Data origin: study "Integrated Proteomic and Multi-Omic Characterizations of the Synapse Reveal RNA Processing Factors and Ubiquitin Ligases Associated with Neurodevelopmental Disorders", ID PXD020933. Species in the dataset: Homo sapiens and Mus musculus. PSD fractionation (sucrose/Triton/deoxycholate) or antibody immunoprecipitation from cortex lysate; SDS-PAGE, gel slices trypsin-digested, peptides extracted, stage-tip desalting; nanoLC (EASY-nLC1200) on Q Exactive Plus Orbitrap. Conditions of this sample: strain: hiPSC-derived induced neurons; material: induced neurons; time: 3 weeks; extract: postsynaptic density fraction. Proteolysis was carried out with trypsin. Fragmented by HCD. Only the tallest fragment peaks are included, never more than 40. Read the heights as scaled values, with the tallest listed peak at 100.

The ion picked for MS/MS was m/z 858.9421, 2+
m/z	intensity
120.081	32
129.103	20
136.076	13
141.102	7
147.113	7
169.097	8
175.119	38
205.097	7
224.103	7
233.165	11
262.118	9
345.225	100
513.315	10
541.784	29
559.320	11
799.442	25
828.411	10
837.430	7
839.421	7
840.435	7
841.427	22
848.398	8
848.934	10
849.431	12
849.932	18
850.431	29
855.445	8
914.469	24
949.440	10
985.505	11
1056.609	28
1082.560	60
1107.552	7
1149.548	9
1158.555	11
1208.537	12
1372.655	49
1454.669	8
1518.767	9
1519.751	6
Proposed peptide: [Acetyl]-RQIQSLTC[Carbamidomethyl]EVDGLR
Estimated confidence: probable
Lower-ranked matches: none in contention
Modifications: acetylation on the N-terminus and carbamidomethylation on C8 | Monoisotopic mass: 1715.8625 Da | Precursor error: +4.2 ppm | Intensity explained: 41% | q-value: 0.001
Peak annotations:
y1 175.119
y3 345.225
y5 559.320
y7 848.398
precursor-H2O++ 849.932
precursor-NH3++ 850.431
y8 949.440
y10 1149.548
b9 1158.555
b11 1372.655
y13 1518.767